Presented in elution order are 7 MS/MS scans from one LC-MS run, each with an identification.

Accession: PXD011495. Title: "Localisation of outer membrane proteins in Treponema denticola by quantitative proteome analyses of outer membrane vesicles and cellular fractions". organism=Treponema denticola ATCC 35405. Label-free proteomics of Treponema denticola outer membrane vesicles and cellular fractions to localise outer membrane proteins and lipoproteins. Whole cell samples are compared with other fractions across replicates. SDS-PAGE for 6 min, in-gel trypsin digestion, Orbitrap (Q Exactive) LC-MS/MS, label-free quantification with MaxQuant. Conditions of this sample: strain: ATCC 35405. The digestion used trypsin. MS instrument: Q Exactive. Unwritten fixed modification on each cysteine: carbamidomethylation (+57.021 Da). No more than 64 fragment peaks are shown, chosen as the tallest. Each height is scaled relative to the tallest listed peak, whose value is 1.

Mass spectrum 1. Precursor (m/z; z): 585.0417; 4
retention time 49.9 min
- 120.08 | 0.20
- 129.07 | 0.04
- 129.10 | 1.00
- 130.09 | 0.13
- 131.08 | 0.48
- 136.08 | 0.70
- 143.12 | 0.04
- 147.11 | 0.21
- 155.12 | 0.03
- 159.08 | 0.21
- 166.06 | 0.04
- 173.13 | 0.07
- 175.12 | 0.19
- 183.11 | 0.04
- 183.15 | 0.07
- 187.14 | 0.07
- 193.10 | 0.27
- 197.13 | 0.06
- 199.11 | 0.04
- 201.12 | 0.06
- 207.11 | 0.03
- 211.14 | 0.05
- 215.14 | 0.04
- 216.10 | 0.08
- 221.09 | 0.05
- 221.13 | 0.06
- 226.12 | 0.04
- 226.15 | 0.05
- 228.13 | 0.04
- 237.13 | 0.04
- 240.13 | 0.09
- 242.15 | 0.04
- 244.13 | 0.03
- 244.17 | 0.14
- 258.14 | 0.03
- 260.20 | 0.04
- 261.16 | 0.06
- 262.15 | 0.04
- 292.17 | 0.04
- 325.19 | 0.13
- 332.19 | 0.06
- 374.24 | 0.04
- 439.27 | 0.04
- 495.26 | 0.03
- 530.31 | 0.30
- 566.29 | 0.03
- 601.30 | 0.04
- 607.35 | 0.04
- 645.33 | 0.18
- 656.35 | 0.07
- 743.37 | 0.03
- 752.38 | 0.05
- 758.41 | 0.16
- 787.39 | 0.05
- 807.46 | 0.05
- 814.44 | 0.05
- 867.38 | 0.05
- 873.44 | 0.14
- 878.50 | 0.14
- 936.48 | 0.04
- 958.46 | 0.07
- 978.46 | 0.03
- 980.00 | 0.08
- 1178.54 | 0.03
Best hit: SAGYSSANRLEAEKDLDGALNR
Chance of being right: 90%
Protein: Chromosome partition protein Smc (smc, Q73ML2)
Annotated peaks: Y immonium 136.08, a2 131.08, y5 530.31, b2 159.08, y1 175.12, y6 645.33, y7 758.41, y8 873.44, b3 216.10, y18 2+ 980.00, y17 2+ 936.48, internal-GAL 242.15

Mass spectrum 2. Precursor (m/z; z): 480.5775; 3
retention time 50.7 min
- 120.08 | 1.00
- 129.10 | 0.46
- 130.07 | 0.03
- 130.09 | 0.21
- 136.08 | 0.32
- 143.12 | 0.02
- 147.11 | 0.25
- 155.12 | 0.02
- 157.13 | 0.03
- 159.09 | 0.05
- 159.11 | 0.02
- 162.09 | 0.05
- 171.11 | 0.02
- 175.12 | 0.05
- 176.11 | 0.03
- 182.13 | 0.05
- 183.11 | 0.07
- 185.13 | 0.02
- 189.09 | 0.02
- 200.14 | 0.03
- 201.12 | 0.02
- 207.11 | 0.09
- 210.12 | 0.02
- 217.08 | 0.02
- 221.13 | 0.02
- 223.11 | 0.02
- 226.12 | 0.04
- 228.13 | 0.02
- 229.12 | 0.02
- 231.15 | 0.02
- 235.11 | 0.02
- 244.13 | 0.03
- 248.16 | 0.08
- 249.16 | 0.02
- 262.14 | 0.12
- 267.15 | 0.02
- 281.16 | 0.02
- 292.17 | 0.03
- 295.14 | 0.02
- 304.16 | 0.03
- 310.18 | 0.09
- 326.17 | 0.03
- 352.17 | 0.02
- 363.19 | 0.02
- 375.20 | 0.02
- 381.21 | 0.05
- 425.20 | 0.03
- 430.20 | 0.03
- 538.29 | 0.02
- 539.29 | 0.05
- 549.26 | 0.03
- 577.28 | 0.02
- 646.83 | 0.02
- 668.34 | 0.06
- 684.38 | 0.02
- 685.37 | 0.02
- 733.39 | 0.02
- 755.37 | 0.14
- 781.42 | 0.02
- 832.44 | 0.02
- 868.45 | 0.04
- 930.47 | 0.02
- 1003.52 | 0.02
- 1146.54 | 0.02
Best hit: FSEGRPLDLYDK
Chance of being right: 99%
Protein: TPR domain protein (TDE_2672, Q73JA3)
Annotated peaks: F immonium 120.08, y1-H2O 129.10, Y immonium 136.08, y1 147.11, y1-NH3 130.09, y2 262.14, a2 207.11, internal-PLD 326.17, internal-SEGR 430.20, y3 425.20, y2-H2O 244.13, b2 235.11, internal-SE-CO 189.09, internal-LD-CO 201.12, internal-SE 217.08, b5 577.28, y4 538.29, internal-LD 229.12, y11 2+ 646.83

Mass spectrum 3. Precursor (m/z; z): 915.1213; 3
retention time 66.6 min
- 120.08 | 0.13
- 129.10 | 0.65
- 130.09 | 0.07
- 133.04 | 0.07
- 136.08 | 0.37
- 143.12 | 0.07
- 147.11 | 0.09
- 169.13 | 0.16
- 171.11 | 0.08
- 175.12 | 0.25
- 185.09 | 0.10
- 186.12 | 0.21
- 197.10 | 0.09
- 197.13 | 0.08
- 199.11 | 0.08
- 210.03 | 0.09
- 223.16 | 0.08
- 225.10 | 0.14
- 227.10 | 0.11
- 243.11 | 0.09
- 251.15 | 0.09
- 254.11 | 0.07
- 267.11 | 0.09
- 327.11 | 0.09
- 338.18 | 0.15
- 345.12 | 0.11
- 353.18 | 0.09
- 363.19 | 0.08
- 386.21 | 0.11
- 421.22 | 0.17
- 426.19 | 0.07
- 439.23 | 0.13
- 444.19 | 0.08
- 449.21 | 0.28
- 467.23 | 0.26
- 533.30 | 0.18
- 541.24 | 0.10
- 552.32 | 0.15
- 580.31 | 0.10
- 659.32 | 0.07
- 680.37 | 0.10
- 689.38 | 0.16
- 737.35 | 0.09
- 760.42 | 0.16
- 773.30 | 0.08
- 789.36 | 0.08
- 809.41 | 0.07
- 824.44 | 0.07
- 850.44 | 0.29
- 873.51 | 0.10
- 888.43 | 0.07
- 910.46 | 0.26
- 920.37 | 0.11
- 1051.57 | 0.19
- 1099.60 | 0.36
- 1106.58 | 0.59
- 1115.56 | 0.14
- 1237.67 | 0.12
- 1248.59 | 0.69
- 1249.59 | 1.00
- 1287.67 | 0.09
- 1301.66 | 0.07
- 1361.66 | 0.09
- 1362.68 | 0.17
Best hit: HEKQDVIPSCVYSTPEIAGVGLSEK
Chance of being right: 90%
Protein: Dihydrolipoyl dehydrogenase (lpdA, Q73M80)
Annotated peaks: y1-H2O 129.10, Y immonium 136.08, y11 1099.60, b7 850.44, y5 533.30, y8 760.42, y7 689.38, y9 873.51, b2 267.11, y13 1287.67, y1 147.11, y3 363.19, C(cam) immonium 133.04, y1-NH3 130.09

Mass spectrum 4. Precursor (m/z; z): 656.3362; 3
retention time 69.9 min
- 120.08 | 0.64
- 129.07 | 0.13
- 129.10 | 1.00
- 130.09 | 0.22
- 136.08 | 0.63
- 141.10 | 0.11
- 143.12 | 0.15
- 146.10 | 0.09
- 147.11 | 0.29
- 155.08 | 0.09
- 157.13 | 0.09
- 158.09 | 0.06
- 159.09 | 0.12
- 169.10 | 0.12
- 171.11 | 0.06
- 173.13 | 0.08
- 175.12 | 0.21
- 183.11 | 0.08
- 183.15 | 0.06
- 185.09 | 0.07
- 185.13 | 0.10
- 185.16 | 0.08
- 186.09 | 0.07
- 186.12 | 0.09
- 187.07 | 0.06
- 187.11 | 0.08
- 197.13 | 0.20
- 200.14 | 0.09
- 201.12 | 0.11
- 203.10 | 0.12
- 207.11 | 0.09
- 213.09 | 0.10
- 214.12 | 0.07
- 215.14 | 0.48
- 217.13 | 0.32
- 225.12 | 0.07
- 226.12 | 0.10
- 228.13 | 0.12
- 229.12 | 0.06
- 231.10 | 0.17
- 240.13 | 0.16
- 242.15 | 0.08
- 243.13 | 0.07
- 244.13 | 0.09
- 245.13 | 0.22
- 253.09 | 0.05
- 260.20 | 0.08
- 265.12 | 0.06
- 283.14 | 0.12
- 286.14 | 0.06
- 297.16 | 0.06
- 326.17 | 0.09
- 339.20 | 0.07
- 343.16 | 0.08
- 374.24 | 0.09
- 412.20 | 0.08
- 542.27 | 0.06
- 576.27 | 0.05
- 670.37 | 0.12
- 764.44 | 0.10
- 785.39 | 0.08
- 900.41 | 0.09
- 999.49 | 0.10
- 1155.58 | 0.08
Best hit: EITEYFDKIGM(ox)HINLK
Chance of being right: 90%
Protein: ATP-dependent 6-phosphofructokinase (pfk, Q73RM4)
Annotated peaks: y1-H2O 129.10, F immonium 120.08, Y immonium 136.08, a2 215.14, y1 147.11, y1-NH3 130.09, y7-CH4SO 764.44, y3 374.24, b3-H2O 326.17, y2 260.20, b2 243.13, b2-H2O 225.12

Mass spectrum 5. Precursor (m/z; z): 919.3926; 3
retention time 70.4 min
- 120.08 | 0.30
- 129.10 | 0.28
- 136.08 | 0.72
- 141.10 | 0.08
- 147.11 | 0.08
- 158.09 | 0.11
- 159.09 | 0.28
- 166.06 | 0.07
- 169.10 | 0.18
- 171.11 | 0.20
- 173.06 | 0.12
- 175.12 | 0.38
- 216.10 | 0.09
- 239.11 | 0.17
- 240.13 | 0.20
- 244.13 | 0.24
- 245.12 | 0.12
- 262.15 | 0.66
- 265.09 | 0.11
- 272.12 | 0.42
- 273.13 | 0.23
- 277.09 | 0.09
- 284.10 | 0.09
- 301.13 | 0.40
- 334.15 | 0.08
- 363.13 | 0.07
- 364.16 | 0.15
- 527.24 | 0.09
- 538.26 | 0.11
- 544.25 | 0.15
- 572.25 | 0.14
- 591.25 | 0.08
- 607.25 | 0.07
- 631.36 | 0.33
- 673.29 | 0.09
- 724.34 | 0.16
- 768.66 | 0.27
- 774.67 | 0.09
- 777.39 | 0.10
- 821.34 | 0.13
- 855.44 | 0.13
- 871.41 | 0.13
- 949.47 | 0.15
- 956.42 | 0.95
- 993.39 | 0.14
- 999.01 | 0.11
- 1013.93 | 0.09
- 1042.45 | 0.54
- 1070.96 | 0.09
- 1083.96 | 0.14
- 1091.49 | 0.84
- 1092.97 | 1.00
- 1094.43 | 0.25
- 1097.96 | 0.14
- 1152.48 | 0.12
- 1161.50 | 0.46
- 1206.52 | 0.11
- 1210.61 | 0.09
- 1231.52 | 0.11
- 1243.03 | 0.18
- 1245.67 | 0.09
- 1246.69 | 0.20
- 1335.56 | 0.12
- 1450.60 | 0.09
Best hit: DGVYHTGDAAYRDEDGYFWFESR
Chance of being right: 99%
Protein: AMP-binding protein (TDE_0040, Q73RP5)
Annotated peaks: y18 2+ 1092.97, y15 2+ 956.42, y8 1091.49, Y immonium 136.08, y2 262.15, y17 2+ 1042.45, y19 2+ 1161.50, b3 272.12, internal-YH 301.13, y1 175.12, F immonium 120.08, W immonium 159.09, a3 244.13, internal-YH-CO 273.13, y20 2+ 1243.03, internal-HT 239.11, y5 724.34, a5 544.25, y18-H2O 2+ 1083.96, b5 572.25, y6 871.41, y10 1335.56, b2 173.06, y2-NH3 245.12, y19-H2O 2+ 1152.48, y4 538.26, y1-NH3 158.09, y9 1206.52, b6 673.29, y11 1450.60, y16 2+ 1013.93, internal-FW 334.15

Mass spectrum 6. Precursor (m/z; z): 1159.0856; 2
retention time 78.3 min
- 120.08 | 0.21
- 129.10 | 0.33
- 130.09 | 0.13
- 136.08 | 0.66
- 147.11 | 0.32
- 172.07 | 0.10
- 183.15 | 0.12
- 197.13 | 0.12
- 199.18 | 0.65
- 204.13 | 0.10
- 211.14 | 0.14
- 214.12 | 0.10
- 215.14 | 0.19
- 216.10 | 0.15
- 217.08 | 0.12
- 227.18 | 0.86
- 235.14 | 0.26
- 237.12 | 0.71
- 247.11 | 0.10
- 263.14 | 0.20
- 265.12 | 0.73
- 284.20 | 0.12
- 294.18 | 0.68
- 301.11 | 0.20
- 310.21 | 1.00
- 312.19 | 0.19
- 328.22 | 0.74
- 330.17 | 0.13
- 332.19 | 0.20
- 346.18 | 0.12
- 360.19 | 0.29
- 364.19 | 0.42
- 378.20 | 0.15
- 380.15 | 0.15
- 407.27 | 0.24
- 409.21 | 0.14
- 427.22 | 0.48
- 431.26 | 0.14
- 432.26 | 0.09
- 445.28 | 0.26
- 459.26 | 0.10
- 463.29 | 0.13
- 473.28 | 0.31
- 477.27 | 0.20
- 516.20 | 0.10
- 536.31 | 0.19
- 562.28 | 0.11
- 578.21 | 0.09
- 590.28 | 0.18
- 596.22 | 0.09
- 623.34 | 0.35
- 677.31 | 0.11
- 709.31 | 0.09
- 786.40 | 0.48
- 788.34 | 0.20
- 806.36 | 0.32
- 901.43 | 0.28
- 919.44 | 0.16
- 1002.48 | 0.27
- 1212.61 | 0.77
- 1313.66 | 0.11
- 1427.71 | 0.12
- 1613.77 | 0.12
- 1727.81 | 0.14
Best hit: LLTYVNGENTPLTDYSEIFK
Chance of being right: 99%
Protein: EF-hand domain-containing protein (TDE_2178, Q73KN9)
Annotated peaks: b3-H2O 310.21, b2 227.18, y10 1212.61, b3 328.22, internal-TY 265.12, internal-TY-CO 237.12, y2 294.18, Y immonium 136.08, a2 199.18, internal-PLTD 427.22, y6 786.40, internal-TYV 364.19, y5 623.34, y1-H2O 129.10, y1 147.11, b4-H2O 473.28, internal-LTY-H2O 360.19, y7 901.43, y8 1002.48, internal-YV-CO 235.14, y3 407.27, F immonium 120.08, internal-YV 263.14, internal-NGE 301.11, internal-LTYV 477.27, y4 536.31, internal-TPL 312.19, internal-LT 215.14, internal-PLTDY 590.28, internal-LTY 378.20, internal-NT 216.10, internal-PL 211.14, y15 1727.81, y1-NH3 130.09, internal-LTD 330.17, internal-TD 217.08, y14 1613.77, internal-TYV-H2O 346.18, y12 1427.71, internal-LT-H2O 197.13, internal-PL-CO 183.15, y11 1313.66, internal-PLTDYS 677.31, internal-TY-H2O 247.11, internal-NG 172.07, internal-VN 214.12

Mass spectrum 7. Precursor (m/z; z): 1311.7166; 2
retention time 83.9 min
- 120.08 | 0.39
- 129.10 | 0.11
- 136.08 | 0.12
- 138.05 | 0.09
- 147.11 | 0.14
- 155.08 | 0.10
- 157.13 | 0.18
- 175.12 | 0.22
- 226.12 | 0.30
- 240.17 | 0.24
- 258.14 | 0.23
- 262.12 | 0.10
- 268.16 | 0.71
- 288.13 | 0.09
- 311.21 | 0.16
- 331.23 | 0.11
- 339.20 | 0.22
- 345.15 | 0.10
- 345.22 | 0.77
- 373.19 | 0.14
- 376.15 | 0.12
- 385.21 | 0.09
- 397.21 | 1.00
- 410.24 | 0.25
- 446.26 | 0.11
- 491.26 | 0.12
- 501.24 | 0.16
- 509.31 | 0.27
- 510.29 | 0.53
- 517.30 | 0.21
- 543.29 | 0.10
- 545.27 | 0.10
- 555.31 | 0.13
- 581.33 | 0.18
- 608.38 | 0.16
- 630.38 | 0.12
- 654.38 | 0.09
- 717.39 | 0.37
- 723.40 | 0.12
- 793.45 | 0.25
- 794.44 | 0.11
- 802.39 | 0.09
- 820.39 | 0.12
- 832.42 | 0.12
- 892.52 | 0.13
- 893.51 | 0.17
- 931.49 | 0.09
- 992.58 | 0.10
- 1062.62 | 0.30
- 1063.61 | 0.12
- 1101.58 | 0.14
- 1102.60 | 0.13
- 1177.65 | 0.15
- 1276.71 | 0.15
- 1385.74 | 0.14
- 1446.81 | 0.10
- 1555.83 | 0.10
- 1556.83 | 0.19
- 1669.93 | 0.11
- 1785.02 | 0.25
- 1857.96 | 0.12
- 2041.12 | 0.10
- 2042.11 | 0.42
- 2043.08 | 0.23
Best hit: SGLFGGFTAPAGIAVVDGLVYIADAIK
Chance of being right: 99%
Protein: VWFA domain-containing protein (TDE_2296, Q73KC2)
Annotated peaks: F immonium 120.08, internal-PAG 226.12, y10 1062.62, internal-PAGIAV 509.31, y7 793.45, internal-PAGIA 410.24, y18 1785.02, b3 258.14, internal-PAGI 339.20, y5 517.30, b6-H2O 501.24, y12 1276.71, y11 1177.65, y1 147.11, y8 892.52, Y immonium 136.08, b9-H2O 820.39, y6 630.38, y1-H2O 129.10, y3 331.23, y17-H2O 1669.93, y4 446.26, y14 1446.81, internal-FGG 262.12, internal-AVVD 385.21